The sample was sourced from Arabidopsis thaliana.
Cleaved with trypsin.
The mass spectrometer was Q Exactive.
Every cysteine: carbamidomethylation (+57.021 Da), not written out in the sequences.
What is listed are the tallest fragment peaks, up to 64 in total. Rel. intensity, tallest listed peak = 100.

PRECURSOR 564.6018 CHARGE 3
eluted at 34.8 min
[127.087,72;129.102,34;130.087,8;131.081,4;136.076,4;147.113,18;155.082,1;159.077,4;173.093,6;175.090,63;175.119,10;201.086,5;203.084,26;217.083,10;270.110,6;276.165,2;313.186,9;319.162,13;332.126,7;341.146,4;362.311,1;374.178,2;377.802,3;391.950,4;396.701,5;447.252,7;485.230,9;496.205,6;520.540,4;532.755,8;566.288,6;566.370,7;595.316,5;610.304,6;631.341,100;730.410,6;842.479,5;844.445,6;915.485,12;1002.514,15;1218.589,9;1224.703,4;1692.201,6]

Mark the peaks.
y1 +K = 147.11 | y3 +GD = 319.16 | y4 +K = 447.25 | y6 +PS = 631.34 | y7 +V = 730.41 | y8 +N = 844.45 | y9 +A = 915.49 | y10 +S = 1002.51 | y11^2 +E = 566.29 | y12 +S = 1218.59 | b2 +AM = 203.08 | b3 +E = 332.13 | y1-H2O = 129.10 | y1-NH3 = 130.09 | a2 = 175.09 | AS-CO internal = 131.08 | AS internal = 159.08 | EA-CO internal = 173.09 | EA internal = 201.09 | SE internal = 217.08 | PSK internal = 313.19 | PSKGD internal = 485.23

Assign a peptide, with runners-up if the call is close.
  AMEAASESANVPSKGDK, probability 0.99

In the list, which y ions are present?
y1, y3, y4, y6, y7, y8, y9, y10, y11 and y12.

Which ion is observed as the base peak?
The ion observed at m/z 631.341 is y6. It represents the last 6 residues (PSKGDK), charge 1+.